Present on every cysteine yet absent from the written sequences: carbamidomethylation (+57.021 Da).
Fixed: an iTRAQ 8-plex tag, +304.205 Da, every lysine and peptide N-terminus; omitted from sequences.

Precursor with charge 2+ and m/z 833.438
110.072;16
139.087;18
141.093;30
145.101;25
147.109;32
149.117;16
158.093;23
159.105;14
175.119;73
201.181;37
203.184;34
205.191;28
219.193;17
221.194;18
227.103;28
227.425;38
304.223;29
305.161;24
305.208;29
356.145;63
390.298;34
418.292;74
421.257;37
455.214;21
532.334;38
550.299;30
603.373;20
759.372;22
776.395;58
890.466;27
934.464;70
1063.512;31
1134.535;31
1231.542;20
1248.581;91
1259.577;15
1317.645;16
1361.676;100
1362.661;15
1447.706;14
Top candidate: INAEGTPEEVFR, 0.99
Molecular formula: C66[13C]7H116N19[15N]O24; Theoretical neutral mass: 1664.8677 Da; Explained intensity: 58%; Bond coverage: 8 of 11; Organism: Capra hircus; Neutral mass: 1664.861 Da; Order not shown by the fragments: G5-T6, P7-E8, V10-F11
Assignments:
110.072;16 "n/a"
139.087;18 "n/a"
141.093;30 "n/a"
145.101;25 "n/a"
147.109;32 "n/a"
149.117;16 "n/a"
158.093;23 "y1-NH3+"
159.105;14 "n/a"
175.119;73 "y1+"
201.181;37 "n/a"
203.184;34 "n/a"
205.191;28 "n/a"
219.193;17 "n/a"
221.194;18 "n/a"
227.103;28 "internal-PE"
227.425;38 "n/a"
304.223;29 "n/a"
305.161;24 "y2-NH3+"
305.208;29 "n/a"
356.145;63 "internal-PEE"
390.298;34 "a1+"
418.292;74 "b1+"
421.257;37 "y3+"
455.214;21 "internal-PEEV"
532.334;38 "b2+"
550.299;30 "y4+"
603.373;20 "b3+"
759.372;22 "y6-NH3+"
776.395;58 "y6+"
890.466;27 "n/a"
934.464;70 "y8+"
1063.512;31 "y9+"
1134.535;31 "y10+"
1231.542;20 "y11-NH3+"
1248.581;91 "y11+"
1259.577;15 "n/a"
1317.645;16 "n/a"
1361.676;100 "n/a"
1362.661;15 "n/a"
1447.706;14 "n/a"

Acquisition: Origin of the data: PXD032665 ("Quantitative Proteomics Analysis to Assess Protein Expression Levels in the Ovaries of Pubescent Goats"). Derived from Capra hircus. Sample details: strain: Anhui white goat; material: ovary; itraq mix: prepubertal and pubertal ovaries. Cleavage enzyme: trypsin. Run on Q Exactive HF.